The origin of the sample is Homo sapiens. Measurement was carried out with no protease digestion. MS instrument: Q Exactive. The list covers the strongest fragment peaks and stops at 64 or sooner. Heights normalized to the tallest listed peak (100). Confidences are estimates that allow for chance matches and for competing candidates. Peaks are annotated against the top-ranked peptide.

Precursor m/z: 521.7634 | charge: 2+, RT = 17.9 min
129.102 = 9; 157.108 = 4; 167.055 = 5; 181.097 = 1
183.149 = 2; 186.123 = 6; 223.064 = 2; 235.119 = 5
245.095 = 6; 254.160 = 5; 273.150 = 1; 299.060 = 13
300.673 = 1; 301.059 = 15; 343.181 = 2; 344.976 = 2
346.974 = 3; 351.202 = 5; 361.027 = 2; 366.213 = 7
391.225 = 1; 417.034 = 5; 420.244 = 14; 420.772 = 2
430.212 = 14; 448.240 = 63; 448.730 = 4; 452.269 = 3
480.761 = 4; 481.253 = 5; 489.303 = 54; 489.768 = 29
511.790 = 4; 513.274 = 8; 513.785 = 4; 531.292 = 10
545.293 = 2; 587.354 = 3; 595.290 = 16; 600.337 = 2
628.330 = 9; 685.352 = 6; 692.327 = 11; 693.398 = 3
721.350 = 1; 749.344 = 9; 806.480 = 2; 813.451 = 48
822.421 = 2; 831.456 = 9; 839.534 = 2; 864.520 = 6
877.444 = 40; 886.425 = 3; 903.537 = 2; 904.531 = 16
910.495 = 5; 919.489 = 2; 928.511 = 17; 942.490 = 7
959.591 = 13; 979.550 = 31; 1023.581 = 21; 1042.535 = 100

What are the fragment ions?
* 351.20 = y3
* 595.29 = y5
* 886.43 = y8
* 254.16 = b2
* 448.24 = b4
* 545.29 = b5
* 273.15 = b5²⁺
* 692.33 = b6
* 749.34 = b7
* 877.44 = b8
* 531.29 = y5-CH4SO
* 822.42 = y8-CH4SO
* 628.33 = b6-CH4SO
* 685.35 = b7-CH4SO
* 813.45 = b8-CH4SO
* 420.24 = a4
* 721.35 = a7
* 489.77 = parent-CH4SO²⁺
* 430.21 = internal PM(ox)GK

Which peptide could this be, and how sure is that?
1. RPGHPM(ox)GKF - 90%

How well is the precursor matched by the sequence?
We calculate m/z 521.7662, so the error is -5.3 ppm.

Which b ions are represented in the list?
b2, b4, b5, b6, b7 and b8.